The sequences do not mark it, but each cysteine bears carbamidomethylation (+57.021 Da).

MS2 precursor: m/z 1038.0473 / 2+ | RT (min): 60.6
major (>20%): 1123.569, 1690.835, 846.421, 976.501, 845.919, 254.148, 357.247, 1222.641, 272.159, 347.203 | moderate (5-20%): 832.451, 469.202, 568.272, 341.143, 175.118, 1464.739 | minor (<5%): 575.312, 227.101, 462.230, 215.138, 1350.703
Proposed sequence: ITGLPENQVFGSGTVLDTAR
Conf.: confident, 99%
Could also be: nothing close
Mods: none; Theoretical neutral mass: 2074.0695 Da; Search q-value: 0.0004; Precursor neutral mass: 2074.080 Da; Order not shown by the fragments: I1-T2, P5-E6, G11-S12, G13-V15, T18-A19
Assignments:
175.118  y1
347.203  y3
462.230  y4
575.312  y5
832.451  y8
976.501  y10
1123.569  y11
1222.641  y12
1350.703  y13
1464.739  y14
1690.835  y16
845.919  y16^2+
215.138  b2
272.159  b3
254.148  b3-18
227.101  int(PE)
341.143  int(PEN)
469.202  int(PENQ)
568.272  int(PENQV)
846.421  y16^2+ isotope

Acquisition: The sample: organism: Homo sapiens; material: dental calculus (ancient). Protein digestion was performed with trypsin. Tandem mass spectra were obtained on Q Exactive HF.